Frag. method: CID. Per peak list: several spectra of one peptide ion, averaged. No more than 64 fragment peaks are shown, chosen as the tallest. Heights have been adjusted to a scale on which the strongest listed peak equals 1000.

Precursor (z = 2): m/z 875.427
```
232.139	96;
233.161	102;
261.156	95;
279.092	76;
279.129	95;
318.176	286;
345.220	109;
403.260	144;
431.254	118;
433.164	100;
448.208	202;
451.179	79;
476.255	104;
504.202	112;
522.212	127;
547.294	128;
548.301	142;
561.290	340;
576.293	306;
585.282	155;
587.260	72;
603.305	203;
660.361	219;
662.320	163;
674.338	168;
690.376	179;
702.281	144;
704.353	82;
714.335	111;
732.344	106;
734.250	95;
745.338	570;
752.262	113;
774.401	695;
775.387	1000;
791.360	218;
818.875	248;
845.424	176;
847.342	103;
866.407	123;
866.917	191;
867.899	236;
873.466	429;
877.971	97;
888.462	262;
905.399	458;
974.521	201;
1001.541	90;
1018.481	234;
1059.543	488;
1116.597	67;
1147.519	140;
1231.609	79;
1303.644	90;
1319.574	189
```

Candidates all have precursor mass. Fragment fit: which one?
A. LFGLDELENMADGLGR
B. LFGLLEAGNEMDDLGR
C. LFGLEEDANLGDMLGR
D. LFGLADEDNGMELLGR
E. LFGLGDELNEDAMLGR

(E)
Ion matches (b and y): 8 for A, 8 for B, 9 for C, 9 for D and 18 for E.

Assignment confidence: 99%
Annotation: y2 = 232.139 | a2 = 233.161 | b2 = 261.156 | b3 = 318.176 | y3 = 345.220 | a4 = 403.260 | b4 = 431.254 | y4 = 476.255 | y5 = 547.294 | b6 = 603.305 | y6 = 662.320 | a7 = 704.353 | b7-H2O = 714.335 | b7 = 732.344 | y14^2+ = 745.338 | y7 = 791.360 | y15^2+ = 818.875 | b8 = 845.424 | precursor-H2O^2+ = 866.407 | precursor-H2O^2+ isotope = 866.917 | y8 = 905.399 | y9 = 1018.481 | y10 = 1147.519 | y12 = 1319.574